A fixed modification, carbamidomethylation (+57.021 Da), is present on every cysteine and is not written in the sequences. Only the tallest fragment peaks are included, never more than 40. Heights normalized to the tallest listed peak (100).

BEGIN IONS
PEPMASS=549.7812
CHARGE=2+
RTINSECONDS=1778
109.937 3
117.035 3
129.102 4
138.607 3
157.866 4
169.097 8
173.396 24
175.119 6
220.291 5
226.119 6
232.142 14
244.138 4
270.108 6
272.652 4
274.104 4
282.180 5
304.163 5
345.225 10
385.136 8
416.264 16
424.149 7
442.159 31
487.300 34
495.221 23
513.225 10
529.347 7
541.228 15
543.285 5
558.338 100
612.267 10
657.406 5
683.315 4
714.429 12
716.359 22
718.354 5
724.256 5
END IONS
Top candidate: (pyro)-QGTDGVAAAIGR
Est. probability: 99%
PTMs: cyclisation to pyroglutamate on the N-terminus | Elemental formula: C45H75N15O17 | Monoisotopic mass: 1097.5465 Da | Precursor mass error: +1.2 ppm | Matched intensity: 64% | Backbone bonds with an ion: 9 of 11 | From protein: Phosphoglycerate kinase (pgk, A0A0D8FUS2) | Neutral mass: 1097.548 Da | Stretches of unproven order: Q1-T3
Interpreted peaks: 175.119 y1, 232.142 y2, 270.108 b3, 274.104 int(GTD), 345.225 y3, 385.136 b4, 416.264 y4, 424.149 b5-H2O, 442.159 b5, 487.300 y5, 541.228 b6, 558.338 y6, 612.267 b7, 657.406 y7, 714.429 y8

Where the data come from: Sampled organism(s): Ferrimicrobium acidiphilum DSM 19497. Recorded for this sample: run type: fraction series; strain: DSM 19497; material: cells; fraction: basic reverse phase fraction 06. The digestion used trypsin. Setup: Orbitrap Fusion, HCD.